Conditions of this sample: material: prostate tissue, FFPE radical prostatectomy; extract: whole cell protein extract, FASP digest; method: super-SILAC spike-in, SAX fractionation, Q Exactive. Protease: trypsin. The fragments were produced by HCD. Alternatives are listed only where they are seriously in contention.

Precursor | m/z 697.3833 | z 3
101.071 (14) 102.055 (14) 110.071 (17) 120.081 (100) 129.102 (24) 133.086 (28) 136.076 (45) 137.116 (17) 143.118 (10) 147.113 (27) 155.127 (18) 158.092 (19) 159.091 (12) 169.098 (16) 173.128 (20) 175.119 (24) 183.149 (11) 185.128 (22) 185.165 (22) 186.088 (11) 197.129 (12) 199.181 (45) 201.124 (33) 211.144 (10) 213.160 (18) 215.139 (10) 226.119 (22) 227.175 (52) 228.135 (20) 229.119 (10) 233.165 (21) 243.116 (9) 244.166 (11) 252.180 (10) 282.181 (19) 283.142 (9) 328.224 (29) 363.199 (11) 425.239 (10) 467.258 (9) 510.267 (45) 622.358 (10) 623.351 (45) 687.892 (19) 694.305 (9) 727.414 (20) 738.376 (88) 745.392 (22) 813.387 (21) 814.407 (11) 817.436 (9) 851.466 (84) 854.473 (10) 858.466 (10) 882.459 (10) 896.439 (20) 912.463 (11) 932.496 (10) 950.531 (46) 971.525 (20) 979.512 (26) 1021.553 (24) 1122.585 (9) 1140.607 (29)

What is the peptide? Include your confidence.
LLTPQGPFSQAVLDIFTSR (99%)

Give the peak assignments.
101.071 (Q immonium) | 120.081 (F immonium) | 158.092 (y1-NH3) | 175.119 (y1) | 185.165 (int. VL-CO) | 186.088 (int. QG) | 197.129 (int. LT-H2O) | 199.181 (a2) | 201.124 (int. LD-CO) | 213.160 (int. VL) | 215.139 (int. LT) | 226.119 (int. PQ) | 227.175 (b2) | 229.119 (int. LD) | 283.142 (int. PQG) | 328.224 (b3) | 363.199 (y3) | 467.258 (y8-NH3 2+) | 510.267 (y4) | 623.351 (y5) | 738.376 (y6) | 851.466 (y7) | 854.473 (b8) | 932.496 (y17 2+) | 950.531 (y8) | 1122.585 (b11-H2O) | 1140.607 (b11)

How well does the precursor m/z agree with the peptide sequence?
From the calculated m/z, 697.3809, an error of +3.5 ppm follows.